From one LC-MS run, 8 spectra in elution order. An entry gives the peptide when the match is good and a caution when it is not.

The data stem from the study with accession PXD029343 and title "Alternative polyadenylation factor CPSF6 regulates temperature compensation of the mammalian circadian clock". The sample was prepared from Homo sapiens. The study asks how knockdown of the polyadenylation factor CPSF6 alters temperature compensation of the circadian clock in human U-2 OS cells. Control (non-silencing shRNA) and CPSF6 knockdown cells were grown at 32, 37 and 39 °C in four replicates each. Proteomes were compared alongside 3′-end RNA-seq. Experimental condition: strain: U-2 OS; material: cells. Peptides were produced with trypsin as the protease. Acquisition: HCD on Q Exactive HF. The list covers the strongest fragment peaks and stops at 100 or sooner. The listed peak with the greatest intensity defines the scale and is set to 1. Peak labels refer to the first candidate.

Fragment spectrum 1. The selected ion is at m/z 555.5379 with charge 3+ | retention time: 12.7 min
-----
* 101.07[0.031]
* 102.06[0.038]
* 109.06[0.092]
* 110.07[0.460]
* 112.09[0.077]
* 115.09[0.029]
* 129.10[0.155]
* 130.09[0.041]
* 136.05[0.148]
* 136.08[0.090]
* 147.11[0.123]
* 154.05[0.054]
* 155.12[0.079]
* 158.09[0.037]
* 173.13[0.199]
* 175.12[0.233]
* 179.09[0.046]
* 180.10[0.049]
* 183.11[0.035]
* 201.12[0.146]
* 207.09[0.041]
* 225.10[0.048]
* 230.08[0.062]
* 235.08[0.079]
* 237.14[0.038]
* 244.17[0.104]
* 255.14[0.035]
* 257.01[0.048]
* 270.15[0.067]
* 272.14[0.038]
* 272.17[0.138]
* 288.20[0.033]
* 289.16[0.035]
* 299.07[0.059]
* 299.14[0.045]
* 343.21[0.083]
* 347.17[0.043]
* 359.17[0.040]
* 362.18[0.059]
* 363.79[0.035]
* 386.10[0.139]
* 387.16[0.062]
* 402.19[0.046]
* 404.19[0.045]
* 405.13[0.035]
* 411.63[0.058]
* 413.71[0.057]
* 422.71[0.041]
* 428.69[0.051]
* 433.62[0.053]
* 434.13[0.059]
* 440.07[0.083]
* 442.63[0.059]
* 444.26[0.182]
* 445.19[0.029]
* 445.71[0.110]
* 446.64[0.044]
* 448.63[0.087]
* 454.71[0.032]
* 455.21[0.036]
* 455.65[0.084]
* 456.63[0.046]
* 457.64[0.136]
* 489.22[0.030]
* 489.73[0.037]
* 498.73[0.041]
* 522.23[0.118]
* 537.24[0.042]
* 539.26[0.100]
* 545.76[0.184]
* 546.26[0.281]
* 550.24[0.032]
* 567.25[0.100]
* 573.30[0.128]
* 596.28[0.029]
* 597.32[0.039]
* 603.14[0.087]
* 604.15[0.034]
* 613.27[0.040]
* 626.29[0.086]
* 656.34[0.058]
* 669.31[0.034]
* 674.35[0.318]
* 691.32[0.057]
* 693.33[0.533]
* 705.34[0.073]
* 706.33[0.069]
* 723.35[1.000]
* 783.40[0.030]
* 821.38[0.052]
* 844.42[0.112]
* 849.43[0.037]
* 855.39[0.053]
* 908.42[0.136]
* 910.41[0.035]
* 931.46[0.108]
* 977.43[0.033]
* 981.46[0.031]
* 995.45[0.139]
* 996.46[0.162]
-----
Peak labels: 175.12 -> y1, 539.26 -> y5, 626.29 -> y6, 723.35 -> y7, 362.18 -> y7(2+), 613.27 -> y11(2+), 272.14 -> b2, 603.14 -> b4, 158.09 -> y1-17, 522.23 -> y5-17, 705.34 -> y7-18, 299.14 -> PSGG internal, 110.07 -> imm. H, 112.09 -> imm. R-17, 136.08 -> imm. Y
Possible sequences:
* DRDYSDHPSGGSYR and an iron(III) ion in place of three protons (+52.911 Da), position not fixed by the fragments (90%)

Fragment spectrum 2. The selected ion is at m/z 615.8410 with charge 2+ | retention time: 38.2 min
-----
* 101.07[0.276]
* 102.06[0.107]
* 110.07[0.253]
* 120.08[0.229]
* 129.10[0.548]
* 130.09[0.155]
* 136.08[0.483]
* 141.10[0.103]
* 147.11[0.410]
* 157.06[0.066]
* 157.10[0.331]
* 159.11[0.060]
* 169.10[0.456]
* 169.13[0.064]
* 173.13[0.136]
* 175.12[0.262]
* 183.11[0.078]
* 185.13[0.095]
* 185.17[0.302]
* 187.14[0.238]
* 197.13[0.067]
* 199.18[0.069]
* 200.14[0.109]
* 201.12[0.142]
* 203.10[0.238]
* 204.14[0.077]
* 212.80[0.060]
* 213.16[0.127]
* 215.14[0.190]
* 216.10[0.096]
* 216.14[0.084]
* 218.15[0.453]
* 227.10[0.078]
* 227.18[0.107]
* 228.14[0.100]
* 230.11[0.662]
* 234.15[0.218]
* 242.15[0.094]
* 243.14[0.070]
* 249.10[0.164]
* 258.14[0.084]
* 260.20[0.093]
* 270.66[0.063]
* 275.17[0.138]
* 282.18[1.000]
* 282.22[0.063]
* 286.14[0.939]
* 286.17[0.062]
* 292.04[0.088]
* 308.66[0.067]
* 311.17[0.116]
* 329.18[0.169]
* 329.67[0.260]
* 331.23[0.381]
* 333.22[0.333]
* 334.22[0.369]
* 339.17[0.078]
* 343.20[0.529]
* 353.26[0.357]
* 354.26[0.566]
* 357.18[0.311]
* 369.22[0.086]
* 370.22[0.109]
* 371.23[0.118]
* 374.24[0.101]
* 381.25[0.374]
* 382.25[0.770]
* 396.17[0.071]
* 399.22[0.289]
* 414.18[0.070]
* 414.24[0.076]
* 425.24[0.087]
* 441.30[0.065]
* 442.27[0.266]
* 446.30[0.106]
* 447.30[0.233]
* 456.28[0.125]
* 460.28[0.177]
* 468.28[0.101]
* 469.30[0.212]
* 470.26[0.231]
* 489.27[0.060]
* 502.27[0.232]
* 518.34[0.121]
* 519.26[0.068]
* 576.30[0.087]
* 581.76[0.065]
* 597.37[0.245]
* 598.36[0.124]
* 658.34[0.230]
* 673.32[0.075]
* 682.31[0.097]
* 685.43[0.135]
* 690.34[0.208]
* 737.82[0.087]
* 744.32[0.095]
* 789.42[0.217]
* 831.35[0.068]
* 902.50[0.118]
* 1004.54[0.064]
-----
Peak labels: 147.11 -> y1, 260.20 -> y2, 374.24 -> y3, 489.27 -> y4, 576.30 -> y5, 690.34 -> y6, 789.42 -> y7, 902.50 -> y8, 201.12 -> b2, 329.18 -> b3, 442.27 -> b4, 129.10 -> y1-18, 130.09 -> y1-17, 673.32 -> y6-17, 183.11 -> b2-18, 311.17 -> b3-18, 425.24 -> b4-17, 173.13 -> a2, 101.07 -> imm. Q
Possible sequences:
* LSQLVNSN(+0.98)NLK (85%)
* LSQLVNSNN(+0.98)LK (5%)
These differ only in where the modification sits.
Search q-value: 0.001

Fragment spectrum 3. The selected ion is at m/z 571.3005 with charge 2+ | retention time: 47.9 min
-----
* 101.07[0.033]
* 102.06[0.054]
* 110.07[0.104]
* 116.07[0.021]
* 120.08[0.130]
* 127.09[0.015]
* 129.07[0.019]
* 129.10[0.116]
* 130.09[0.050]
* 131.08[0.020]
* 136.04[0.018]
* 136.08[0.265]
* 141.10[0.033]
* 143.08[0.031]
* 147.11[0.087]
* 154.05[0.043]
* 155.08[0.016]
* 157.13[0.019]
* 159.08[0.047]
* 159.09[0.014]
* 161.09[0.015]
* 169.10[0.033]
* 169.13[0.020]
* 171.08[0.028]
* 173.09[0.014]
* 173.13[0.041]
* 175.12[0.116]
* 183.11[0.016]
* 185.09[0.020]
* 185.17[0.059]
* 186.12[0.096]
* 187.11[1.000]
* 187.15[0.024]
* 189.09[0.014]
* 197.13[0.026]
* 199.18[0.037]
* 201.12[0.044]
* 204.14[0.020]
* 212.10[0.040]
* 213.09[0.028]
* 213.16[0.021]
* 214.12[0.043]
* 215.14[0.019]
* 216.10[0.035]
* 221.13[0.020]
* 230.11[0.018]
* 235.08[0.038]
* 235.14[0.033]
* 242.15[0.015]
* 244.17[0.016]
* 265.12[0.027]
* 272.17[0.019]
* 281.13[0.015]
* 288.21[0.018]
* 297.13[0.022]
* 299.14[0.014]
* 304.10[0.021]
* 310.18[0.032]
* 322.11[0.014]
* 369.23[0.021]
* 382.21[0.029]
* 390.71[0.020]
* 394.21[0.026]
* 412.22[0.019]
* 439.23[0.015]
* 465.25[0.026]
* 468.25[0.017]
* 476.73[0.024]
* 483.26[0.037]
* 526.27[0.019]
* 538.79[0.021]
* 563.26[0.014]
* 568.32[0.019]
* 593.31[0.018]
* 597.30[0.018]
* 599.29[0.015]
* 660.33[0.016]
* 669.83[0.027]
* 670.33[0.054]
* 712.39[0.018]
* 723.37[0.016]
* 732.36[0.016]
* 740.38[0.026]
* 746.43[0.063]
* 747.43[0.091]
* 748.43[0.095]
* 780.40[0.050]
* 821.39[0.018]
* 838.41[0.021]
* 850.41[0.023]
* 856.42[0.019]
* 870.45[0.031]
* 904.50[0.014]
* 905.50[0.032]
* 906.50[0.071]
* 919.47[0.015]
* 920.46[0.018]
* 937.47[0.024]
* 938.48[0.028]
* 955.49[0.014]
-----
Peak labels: 187.11 -> y2, 159.08 -> b2, 216.10 -> b3, 483.26 -> b6, 597.30 -> b7, 856.42 -> b10, 955.49 -> b11, 169.10 -> y2-18, 465.25 -> b6-18, 838.41 -> b10-18, 937.47 -> b11-18, 131.08 -> a2, 212.10 -> GPG internal, 299.14 -> SGPG internal, 382.21 -> PGLN internal, 938.48 -> b11-18 iso1
Possible sequences:
* ASGPGLNTTGVPA (99%)
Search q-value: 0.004

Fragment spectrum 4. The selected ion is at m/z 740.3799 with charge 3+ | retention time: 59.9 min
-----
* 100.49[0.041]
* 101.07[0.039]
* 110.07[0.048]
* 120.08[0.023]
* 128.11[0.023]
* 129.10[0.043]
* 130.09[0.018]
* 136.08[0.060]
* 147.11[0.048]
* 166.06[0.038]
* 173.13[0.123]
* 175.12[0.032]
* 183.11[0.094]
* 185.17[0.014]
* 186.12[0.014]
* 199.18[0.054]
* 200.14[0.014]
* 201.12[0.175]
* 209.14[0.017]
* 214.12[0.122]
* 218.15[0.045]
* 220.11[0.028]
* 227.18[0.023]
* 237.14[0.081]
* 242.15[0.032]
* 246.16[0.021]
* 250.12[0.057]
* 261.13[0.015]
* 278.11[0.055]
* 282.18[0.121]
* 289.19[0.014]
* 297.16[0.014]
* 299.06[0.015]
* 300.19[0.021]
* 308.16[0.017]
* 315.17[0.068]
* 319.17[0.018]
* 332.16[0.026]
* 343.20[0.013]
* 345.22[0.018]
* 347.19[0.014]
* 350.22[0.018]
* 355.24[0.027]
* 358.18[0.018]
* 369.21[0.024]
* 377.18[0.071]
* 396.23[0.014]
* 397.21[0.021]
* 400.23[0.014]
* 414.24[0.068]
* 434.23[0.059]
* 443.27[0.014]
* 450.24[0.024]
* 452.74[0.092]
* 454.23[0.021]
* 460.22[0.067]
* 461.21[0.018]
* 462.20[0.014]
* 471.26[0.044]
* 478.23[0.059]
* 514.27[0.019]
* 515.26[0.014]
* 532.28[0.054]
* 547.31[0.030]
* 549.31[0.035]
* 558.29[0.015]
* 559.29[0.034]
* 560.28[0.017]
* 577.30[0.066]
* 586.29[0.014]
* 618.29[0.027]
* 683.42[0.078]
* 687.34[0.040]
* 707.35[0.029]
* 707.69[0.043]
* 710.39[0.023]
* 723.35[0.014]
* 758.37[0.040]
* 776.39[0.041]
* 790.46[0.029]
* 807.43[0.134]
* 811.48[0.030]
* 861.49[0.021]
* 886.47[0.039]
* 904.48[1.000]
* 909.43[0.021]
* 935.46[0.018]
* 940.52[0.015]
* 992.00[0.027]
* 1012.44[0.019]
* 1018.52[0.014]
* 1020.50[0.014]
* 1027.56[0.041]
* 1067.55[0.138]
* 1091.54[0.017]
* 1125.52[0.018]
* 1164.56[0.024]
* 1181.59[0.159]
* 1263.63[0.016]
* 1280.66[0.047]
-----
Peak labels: 147.11 -> y1, 218.15 -> y2, 289.19 -> y3, 1020.50 -> y9, 1091.54 -> y10, 935.46 -> y17(2+), 992.00 -> y18(2+), 707.35 -> y19(3+), 237.14 -> b2, 350.22 -> b3, 909.43 -> b16(2+), 129.10 -> y1-18, 130.09 -> y1-17, 200.14 -> y2-18, 201.12 -> y2-17, 209.14 -> a2, 101.07 -> imm. Q, 110.07 -> imm. H, 136.08 -> imm. Y, 707.69 -> y19(3+) iso1
Possible sequences:
* VHLDIQVGEHAN(+0.98)NYPEIAAK (45%)
* VHLDIQVGEHANN(+0.98)YPEIAAK (45%)
These differ only in where the modification sits.

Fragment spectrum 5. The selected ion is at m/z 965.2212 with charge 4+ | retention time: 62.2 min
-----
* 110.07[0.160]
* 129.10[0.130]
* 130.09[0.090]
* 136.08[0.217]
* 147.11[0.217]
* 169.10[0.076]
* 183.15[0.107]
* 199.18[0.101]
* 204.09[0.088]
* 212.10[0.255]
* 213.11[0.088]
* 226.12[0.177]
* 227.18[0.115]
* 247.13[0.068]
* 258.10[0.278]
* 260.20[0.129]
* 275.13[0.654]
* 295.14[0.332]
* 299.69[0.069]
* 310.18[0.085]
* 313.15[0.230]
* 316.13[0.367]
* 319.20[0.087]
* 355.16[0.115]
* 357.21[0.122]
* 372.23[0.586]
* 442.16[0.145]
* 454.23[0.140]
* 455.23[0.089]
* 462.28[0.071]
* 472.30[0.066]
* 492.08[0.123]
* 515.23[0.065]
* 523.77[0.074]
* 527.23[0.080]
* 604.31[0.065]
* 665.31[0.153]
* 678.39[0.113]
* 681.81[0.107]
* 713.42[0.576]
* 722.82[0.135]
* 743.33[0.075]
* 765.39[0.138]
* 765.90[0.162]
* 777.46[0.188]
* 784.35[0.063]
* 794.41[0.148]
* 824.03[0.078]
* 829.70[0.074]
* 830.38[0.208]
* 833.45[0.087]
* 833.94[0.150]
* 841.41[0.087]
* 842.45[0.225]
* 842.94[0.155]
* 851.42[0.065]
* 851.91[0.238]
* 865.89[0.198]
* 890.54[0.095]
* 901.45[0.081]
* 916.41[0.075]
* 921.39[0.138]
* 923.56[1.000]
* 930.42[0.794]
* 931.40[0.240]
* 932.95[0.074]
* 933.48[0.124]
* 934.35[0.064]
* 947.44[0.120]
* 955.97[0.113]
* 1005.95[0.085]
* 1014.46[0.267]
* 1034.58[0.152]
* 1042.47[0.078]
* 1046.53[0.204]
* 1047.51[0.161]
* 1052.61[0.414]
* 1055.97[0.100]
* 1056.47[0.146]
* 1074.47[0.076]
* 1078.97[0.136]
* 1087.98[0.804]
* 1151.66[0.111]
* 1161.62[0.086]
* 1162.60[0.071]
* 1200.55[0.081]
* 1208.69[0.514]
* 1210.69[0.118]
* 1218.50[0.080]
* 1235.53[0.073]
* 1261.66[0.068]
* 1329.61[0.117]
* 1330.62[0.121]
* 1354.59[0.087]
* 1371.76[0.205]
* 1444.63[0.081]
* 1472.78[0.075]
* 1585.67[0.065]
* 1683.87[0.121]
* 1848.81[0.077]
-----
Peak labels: 147.11 -> y1, 260.20 -> y2, 713.42 -> y6, 357.21 -> y6(2+), 923.56 -> y8, 462.28 -> y8(2+), 1052.61 -> y9, 1151.66 -> y10, 1208.69 -> y11, 1371.76 -> y12, 1472.78 -> y13, 1683.87 -> y15, 842.45 -> y15(2+), 275.13 -> b2, 830.38 -> b7, 1329.61 -> b12, 665.31 -> b12(2+), 1444.63 -> b13, 722.82 -> b13(2+), 865.89 -> b17(2+), 930.42 -> b18(2+), 1014.46 -> b20(2+), 1087.98 -> b21(2+), 829.70 -> b24(3+), 129.10 -> y1-18, 130.09 -> y1-17, 1034.58 -> y9-18, 833.45 -> y15-18(2+), 833.94 -> y15-17(2+), 921.39 -> b18-18(2+), 1005.95 -> b20-17(2+), 1078.97 -> b21-18(2+), 1235.53 -> b24-17(2+), 247.13 -> a2, 169.10 -> PA internal, 212.10 -> PN internal, 226.12 -> PQ internal, 295.14 -> PNT-18 internal, 313.15 -> PNT internal, 316.13 -> PAM(+15.99) internal, 355.16 -> PQE internal, 454.23 -> PQEV internal, 527.23 -> PAM(+15.99)PN internal, 110.07 -> imm. H, 136.08 -> imm. Y, 1330.62 -> b12 iso1
Possible sequences:
* HHPSNKEEEGLAN(+0.98)GSAAEPAM(+15.99)PNTYGVEPLPQEVLK (80%)
* HHPSN(+0.98)KEEEGLANGSAAEPAM(+15.99)PNTYGVEPLPQEVLK (5%)
These differ only in where the modification sits.

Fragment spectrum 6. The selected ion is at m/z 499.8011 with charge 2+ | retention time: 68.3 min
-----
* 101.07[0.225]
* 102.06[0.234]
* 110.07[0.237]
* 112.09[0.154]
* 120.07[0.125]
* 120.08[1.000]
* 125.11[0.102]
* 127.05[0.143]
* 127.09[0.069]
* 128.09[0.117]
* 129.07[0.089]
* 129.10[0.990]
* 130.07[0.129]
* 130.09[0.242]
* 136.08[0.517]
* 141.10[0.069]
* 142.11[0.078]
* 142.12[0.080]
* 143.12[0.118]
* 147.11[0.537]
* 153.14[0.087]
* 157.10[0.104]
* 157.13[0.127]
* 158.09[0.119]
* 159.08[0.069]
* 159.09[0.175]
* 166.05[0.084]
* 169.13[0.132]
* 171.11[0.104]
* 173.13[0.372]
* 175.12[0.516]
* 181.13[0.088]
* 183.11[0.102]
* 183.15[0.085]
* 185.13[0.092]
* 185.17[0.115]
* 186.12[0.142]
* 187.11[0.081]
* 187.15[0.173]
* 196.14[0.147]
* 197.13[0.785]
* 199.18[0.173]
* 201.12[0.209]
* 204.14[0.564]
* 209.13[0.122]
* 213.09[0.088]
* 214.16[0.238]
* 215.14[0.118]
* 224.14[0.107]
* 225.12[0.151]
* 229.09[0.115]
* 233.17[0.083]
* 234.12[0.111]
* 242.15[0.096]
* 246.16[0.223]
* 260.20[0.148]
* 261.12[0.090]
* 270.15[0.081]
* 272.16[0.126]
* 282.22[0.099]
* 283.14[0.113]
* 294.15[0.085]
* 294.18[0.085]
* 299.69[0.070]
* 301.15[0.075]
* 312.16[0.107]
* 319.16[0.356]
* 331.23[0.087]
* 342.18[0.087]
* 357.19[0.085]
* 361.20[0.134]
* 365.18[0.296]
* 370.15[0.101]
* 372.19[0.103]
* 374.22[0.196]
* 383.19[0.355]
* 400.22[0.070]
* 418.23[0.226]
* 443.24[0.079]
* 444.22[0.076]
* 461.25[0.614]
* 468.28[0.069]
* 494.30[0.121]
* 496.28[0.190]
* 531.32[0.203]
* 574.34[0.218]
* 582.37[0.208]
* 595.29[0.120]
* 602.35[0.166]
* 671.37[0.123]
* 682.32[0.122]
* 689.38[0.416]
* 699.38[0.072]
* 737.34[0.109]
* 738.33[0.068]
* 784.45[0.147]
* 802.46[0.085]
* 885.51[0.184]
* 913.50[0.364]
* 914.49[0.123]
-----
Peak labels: 147.11 -> y1, 204.14 -> y2, 319.16 -> y3, 418.23 -> y4, 531.32 -> y5, 602.35 -> y6, 689.38 -> y7, 802.46 -> y8, 885.51 -> y9, 197.13 -> b2, 468.28 -> b5, 129.10 -> y1-18, 130.09 -> y1-17, 186.12 -> y2-18, 187.11 -> y2-17, 301.15 -> y3-18, 400.22 -> y4-18, 671.37 -> y7-18, 784.45 -> y8-18, 169.13 -> a2, 282.22 -> a3, 272.16 -> LSA internal
Possible sequences:
* LT(-18.01)LSALVDGK (55%)
* LTLS(-18.01)ALVDGK (25%)
These differ only in where the modification sits.

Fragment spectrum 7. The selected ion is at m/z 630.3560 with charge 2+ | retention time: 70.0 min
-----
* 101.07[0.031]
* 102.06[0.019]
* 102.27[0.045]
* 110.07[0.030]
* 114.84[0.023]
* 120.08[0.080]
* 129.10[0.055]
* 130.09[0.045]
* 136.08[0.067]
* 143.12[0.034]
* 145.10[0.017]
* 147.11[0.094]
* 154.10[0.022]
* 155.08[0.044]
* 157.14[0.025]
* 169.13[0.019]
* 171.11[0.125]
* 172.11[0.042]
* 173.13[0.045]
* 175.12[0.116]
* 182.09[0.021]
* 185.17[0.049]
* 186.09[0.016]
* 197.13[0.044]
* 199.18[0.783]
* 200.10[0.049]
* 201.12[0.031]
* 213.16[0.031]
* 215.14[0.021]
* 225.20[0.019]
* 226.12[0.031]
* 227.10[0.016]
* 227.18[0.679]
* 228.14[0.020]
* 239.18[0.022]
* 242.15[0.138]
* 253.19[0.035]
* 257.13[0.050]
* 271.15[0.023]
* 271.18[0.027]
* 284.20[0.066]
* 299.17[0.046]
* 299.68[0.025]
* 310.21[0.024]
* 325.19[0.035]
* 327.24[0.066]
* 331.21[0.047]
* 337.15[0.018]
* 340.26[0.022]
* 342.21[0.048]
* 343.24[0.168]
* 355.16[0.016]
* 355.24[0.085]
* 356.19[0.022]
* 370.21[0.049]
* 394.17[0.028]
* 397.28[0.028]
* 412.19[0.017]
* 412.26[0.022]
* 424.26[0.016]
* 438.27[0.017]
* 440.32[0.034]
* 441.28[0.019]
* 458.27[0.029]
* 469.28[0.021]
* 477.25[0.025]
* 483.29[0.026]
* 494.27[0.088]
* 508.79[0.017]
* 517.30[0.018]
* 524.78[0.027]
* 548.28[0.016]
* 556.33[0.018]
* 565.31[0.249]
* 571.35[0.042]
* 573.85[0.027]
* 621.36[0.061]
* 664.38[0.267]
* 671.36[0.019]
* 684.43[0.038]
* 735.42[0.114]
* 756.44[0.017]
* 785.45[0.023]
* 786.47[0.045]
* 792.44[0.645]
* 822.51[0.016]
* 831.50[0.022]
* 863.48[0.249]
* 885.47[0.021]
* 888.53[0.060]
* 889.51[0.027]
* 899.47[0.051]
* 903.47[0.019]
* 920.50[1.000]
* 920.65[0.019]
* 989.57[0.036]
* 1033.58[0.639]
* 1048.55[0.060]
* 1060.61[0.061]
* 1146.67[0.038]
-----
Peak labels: 147.11 -> y1, 343.24 -> y3, 458.27 -> y4, 571.35 -> y5, 684.43 -> y6, 831.50 -> y7, 888.53 -> y8, 989.57 -> y9, 1060.61 -> y10, 200.10 -> b2, 271.15 -> b3, 129.10 -> y1-18, 130.09 -> y1-17, 182.09 -> b2-18, 355.16 -> b4-17, 412.19 -> b5-17, 671.36 -> b7-18, 899.47 -> b9-18, 101.07 -> a1, 172.11 -> a2, 621.36 -> parent-18(2+), 120.08 -> imm. F
Possible sequences:
* QAATGFLLDPVK (90%)
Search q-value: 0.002

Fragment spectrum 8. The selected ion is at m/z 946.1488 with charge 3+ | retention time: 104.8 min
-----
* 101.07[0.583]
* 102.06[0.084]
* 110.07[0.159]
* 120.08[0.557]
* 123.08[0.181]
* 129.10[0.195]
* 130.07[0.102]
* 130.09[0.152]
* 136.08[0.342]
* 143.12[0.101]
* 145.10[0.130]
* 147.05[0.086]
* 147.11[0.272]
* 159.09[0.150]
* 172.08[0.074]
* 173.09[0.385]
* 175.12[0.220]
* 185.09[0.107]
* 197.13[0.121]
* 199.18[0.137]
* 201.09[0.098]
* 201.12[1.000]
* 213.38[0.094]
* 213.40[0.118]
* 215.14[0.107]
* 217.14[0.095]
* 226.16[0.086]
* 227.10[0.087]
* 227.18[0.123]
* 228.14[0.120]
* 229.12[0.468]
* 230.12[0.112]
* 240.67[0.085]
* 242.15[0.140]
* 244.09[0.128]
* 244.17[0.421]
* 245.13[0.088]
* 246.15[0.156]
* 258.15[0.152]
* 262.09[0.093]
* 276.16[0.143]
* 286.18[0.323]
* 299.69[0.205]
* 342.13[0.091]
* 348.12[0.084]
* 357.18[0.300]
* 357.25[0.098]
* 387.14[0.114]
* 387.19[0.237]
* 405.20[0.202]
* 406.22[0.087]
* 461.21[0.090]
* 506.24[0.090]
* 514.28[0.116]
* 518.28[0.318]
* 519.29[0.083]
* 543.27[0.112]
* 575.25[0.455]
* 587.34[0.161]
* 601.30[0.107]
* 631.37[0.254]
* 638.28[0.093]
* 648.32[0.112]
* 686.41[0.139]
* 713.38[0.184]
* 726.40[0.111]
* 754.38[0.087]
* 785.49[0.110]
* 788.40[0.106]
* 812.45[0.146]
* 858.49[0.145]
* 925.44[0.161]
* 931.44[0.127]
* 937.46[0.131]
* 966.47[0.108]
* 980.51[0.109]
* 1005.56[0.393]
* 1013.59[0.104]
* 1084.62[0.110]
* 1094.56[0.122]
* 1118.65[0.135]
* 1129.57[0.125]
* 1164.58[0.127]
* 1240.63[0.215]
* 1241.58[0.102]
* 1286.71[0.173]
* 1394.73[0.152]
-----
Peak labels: 147.11 -> y1, 276.16 -> y2, 405.20 -> y3, 518.28 -> y4, 631.37 -> y5, 858.49 -> y7, 1005.56 -> y8, 1118.65 -> y9, 1394.73 -> y11, 229.12 -> b2, 357.18 -> b3, 601.30 -> b5, 129.10 -> y1-18, 130.09 -> y1-17, 258.15 -> y2-18, 387.19 -> y3-18, 201.12 -> a2, 348.12 -> AEM(+15.99) internal, 575.25 -> PFSQD internal, 101.07 -> imm. Q, 102.06 -> imm. E, 120.08 -> imm. F
Possible sequences:
* DIQPFSQDPTQLAEM(+15.99)IFNLLLEEK with an M+1 precursor (95%)
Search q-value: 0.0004